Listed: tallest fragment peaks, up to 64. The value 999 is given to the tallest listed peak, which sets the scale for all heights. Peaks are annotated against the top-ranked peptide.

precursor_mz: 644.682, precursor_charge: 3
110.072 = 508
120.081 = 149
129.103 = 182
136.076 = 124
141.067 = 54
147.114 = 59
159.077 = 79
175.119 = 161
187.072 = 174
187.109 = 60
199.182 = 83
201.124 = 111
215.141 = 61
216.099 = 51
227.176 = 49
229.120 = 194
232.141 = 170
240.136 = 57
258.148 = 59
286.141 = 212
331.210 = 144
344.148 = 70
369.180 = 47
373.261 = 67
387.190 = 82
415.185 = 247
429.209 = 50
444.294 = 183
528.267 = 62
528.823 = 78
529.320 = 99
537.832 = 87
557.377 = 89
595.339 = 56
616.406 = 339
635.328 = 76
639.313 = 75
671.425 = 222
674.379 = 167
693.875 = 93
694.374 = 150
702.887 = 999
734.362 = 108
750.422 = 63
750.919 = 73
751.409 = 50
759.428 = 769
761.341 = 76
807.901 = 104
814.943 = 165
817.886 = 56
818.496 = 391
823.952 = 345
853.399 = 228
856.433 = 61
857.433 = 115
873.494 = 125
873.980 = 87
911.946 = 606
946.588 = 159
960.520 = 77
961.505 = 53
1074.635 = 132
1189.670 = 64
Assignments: 175.119 (y1 +R), 232.141 (y2 +G), 331.210 (y3 +V), 444.294 (y4 +L), 557.377 (y5 +L), 671.425 (y6 +N), 818.496 (y7 +F), 946.588 (y8 +K), 1074.635 (y9 +Q), 537.832 (y9++), 1189.670 (y10 +D), 595.339 (y10++), 674.379 (y12++ +GT), 702.887 (y13++ +G), 759.428 (y14++ +L), 823.952 (y15++ +E), 873.494 (y16++ +V), 187.072 (b2 +AD), 286.141 (b3 +V), 415.185 (b4 +E), 528.267 (b5 +L), 529.320 (y9-NH3++), 693.875 (y13-H2O++), 694.374 (y13-NH3++), 750.422 (y14-H2O++), 750.919 (y14-NH3++), 814.943 (y15-H2O++), 159.077 (a2), 258.148 (a3), 387.190 (a4), 199.182 (internal LL-CO), 201.124 (internal VE-CO), 216.099 (internal GGT), 227.176 (internal LL), 229.120 (internal VE), 344.148 (internal DVE), 120.081 (Imm-F)
Shortlist:
1. ADVELGGTDQKFNLLVGR [very high, 99%]
Modified residues: none; Formula: C84H138N24O28; Matched intensity: 65%; Backbone bonds with an ion: 15 of 17; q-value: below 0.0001; Protein match: Tyrosine--tRNA ligase (tyrS, Q72DH6); Residues: 182-199; Protein's organism: Nitratidesulfovibrio vulgaris; Precursor neutral mass: 1931.024 Da; Residues whose order the peaks leave open: A1-D2, G7-T8

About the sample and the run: Species listed for the study: Nitratidesulfovibrio vulgaris str. Hildenborough and Methanococcus maripaludis S2. Sample details: material: whole cells; medium: CCMA medium, anaerobic, 37 °C; time: stationary phase. Digestion enzyme: trypsin. Spectra were recorded on Orbitrap Exploris 480 using HCD fragmentation.